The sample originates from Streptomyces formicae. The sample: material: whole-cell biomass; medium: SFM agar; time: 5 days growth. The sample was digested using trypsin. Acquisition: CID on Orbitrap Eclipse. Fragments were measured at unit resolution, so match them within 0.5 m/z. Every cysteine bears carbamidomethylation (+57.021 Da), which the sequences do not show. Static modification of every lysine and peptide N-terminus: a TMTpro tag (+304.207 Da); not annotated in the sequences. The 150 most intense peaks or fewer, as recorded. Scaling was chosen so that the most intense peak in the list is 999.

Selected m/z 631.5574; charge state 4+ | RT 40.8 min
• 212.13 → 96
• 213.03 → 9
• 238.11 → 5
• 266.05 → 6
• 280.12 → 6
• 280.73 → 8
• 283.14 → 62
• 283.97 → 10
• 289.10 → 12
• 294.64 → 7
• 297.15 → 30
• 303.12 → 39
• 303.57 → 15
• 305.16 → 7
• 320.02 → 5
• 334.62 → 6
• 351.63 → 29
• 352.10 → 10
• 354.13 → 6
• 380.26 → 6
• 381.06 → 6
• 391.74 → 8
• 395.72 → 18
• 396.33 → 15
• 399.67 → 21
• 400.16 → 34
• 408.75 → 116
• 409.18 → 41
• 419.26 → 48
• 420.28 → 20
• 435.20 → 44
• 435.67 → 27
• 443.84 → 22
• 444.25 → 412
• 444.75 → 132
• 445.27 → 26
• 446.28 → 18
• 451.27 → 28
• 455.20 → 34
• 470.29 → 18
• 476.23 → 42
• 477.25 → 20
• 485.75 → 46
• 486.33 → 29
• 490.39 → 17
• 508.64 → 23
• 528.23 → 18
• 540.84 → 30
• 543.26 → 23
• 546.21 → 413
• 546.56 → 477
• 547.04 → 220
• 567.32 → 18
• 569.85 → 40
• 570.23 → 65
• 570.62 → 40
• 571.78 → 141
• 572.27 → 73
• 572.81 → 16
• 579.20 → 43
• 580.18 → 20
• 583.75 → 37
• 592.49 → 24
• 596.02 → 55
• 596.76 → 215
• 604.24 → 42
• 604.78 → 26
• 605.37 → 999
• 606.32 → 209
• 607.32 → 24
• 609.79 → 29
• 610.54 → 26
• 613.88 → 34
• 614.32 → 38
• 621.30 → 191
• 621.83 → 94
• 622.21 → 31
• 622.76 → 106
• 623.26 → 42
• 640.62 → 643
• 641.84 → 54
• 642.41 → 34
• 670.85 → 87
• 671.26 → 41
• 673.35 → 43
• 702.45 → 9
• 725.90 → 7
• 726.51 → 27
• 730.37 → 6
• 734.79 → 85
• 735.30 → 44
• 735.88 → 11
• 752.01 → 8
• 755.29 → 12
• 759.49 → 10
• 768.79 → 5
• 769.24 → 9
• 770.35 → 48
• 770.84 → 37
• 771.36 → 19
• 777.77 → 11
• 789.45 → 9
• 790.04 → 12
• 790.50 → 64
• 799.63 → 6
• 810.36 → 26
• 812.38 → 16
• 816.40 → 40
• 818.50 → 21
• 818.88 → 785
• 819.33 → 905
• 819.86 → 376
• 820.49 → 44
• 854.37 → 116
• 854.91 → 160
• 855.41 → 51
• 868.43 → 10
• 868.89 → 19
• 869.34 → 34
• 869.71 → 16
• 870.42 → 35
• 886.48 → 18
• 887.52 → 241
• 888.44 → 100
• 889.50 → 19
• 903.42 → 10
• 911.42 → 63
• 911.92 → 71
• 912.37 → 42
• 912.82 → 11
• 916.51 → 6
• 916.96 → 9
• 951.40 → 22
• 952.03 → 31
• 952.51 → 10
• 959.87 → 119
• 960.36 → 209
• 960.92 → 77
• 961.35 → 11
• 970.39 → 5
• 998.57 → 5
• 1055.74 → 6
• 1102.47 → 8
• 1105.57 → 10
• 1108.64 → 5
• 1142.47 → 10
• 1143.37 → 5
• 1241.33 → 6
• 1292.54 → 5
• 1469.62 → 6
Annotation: y2 +QR = 303.12, y6 = 673.35, y7 +H = 810.36, y10(2+) +GDC = 571.78, y11(2+) +V = 621.30, y12(2+) +V = 670.85, y13(2+) +Q = 734.79, y14(2+) +A = 770.35, y15(2+) +P = 819.33, y15(3+) = 546.56, y16(2+) +A = 854.37, y17(2+) +N = 911.42, y18(2+) +P = 960.36, y18(3+) = 640.62, b1 +N = 419.26, b2 +G = 476.23, b3 +E = 605.37, b5 +PN = 816.40, b6 +A = 887.52, b6(2+) = 444.25, b6-NH3 = 870.42, b5(2+) or y11-H2O(3+) = 408.75, b3 isotope = 606.32, b6 isotope = 888.44
Proposed peptide: NGEPNAPAQVVGDCHGQANQR (99%)
PTMs: only the fixed ones | Molecular formula: C96[13C]7H164N34[15N]2O36S | Calculated monoisotopic mass: 2522.2005 Da | Mass error: -0.0 ppm | Explained intensity: 50% | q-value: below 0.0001 | Protein: Ricin B lectin domain-containing protein (KY5_6830, A0A291QJV3) | Residues: 86-106 | Taxon: Streptomyces formicae